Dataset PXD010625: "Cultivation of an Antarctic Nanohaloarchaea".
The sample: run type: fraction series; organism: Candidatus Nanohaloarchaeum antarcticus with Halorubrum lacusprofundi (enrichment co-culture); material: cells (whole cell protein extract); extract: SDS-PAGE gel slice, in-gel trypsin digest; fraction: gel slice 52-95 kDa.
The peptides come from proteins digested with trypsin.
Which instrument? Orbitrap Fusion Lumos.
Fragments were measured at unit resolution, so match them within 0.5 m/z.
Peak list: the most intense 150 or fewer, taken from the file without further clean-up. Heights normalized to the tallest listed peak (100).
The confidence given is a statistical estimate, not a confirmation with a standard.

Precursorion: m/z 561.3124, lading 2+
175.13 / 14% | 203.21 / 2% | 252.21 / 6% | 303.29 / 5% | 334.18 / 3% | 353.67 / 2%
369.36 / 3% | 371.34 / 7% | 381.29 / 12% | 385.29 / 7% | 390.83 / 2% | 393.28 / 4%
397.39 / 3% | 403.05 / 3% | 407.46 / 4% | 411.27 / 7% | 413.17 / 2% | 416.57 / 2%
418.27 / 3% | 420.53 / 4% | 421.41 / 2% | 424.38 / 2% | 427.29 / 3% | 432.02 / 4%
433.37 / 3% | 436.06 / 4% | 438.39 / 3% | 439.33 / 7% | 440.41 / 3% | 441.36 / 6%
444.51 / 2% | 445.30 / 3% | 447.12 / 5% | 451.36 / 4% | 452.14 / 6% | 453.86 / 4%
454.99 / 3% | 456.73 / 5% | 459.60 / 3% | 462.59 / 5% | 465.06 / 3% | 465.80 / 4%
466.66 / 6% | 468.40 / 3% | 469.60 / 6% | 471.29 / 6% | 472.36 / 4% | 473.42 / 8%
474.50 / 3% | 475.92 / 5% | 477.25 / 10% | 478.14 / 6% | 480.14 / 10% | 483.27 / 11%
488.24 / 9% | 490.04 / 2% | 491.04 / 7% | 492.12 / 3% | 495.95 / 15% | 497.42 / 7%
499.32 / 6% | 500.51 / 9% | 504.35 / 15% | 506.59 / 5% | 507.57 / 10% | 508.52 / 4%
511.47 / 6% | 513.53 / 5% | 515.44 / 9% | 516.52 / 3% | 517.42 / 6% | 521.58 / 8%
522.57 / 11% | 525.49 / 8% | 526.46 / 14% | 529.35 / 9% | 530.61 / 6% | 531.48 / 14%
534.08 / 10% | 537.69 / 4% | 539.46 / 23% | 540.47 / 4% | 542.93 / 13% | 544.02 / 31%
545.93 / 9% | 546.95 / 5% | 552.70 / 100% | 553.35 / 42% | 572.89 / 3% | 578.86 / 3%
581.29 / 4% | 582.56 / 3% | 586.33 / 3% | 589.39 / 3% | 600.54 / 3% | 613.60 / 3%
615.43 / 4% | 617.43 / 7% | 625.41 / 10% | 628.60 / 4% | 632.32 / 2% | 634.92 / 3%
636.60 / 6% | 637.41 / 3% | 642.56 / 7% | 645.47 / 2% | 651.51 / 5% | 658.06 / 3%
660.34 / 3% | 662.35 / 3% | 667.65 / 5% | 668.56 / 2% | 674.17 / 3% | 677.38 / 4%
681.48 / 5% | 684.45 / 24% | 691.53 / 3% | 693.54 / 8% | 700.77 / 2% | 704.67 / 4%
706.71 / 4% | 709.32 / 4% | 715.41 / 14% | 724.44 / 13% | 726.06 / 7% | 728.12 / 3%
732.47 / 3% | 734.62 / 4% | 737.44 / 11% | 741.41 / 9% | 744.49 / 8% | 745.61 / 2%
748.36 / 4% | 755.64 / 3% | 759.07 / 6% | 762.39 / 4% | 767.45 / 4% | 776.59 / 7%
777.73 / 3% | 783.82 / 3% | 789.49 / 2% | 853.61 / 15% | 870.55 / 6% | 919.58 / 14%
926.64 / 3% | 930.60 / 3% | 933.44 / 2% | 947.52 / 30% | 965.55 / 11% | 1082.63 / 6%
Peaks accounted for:
  175.13 y1
  252.21 b3
  381.29 b4
  385.29 y3
  480.14 b5
  504.35 y8^2
  552.70 precursor-H2O^2
  581.29 b6
  625.41 y5-NH3
  724.44 y6-NH3
  737.44 b7
  741.41 y6
  870.55 y7
  947.52 b9
Suggested sequence: GGHEVTRPIR (confidence 99%)
Error: +0.1 ppm
Intensity explained: 24%
Cleavages seen: 7 of 9
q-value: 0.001
Order taken from the database: P8-I9